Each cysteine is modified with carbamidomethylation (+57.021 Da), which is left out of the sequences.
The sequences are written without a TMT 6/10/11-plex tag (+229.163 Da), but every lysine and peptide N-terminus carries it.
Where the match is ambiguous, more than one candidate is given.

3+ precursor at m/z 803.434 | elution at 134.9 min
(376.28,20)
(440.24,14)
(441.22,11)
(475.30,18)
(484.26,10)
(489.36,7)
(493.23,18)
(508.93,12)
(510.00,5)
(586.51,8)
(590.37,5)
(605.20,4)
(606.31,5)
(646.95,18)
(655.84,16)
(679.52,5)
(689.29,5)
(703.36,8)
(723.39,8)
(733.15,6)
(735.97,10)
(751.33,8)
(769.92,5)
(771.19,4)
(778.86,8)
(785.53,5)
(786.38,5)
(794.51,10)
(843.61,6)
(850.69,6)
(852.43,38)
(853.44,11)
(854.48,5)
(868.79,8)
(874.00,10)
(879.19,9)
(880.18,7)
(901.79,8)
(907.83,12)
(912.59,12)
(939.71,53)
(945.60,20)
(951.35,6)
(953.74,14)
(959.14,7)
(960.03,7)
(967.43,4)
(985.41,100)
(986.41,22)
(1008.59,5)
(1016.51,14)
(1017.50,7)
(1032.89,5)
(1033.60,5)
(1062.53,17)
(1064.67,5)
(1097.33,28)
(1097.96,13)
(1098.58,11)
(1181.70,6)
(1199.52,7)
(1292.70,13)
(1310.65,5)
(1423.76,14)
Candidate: PLPGEEPLFTIPHTQEAFR
Confidence: high
Next best: nothing close
Mods: only the fixed ones
Theoretical neutral mass: 2407.2739 Da
Matched intensity: 50%
Cleavages seen: 10 of 18
Source protein: Tyrosine-protein kinase BAZ1B (BAZ1B, Q9UIG0)
Location: 15-33
Species: Homo sapiens
Measured neutral mass: 2407.280 Da
Order not shown by the fragments: P1-L2, P3-G4, P7-L8, P12-H13, T14-E16, A17-R19
Fragment ions: 376.28 y6++, 440.24 b2, 493.23 y8++, 646.95 b10-H2O++, 655.84 b10++, 703.36 b11-H2O++, 723.39 b5, 751.33 y6, 769.92 y13-H2O++, 778.86 y13++, 843.61 y14++, 852.43 b6, 853.44 b6 isotope, 907.83 y15++, 967.43 y8-H2O, 985.41 y8, 986.41 y8 isotope, 1008.59 b16++, 1062.53 b8, 1098.58 y9, 1199.52 y10, 1292.70 b10-H2O, 1310.65 b10, 1423.76 b11

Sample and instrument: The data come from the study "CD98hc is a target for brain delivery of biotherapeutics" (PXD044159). Derived from Homo sapiens. The study engineers an Fc-based transport vehicle binding CD98hc (SLC3A2) to carry antibodies across the blood-brain barrier, and characterises its kinetics and biodistribution in knock-in mice and cynomolgus monkeys. These runs are TMT-multiplexed proteomics of isolated brain vessels (capillaries), likely used to profile membrane transporter targets such as CD98hc at the blood-brain barrier. The runs are two TMT sets, each split into 8 high-pH fractions. The protease here was trypsin. Spectra from Orbitrap Fusion, fragmentation method CID. Fragment tolerance: 0.5 m/z.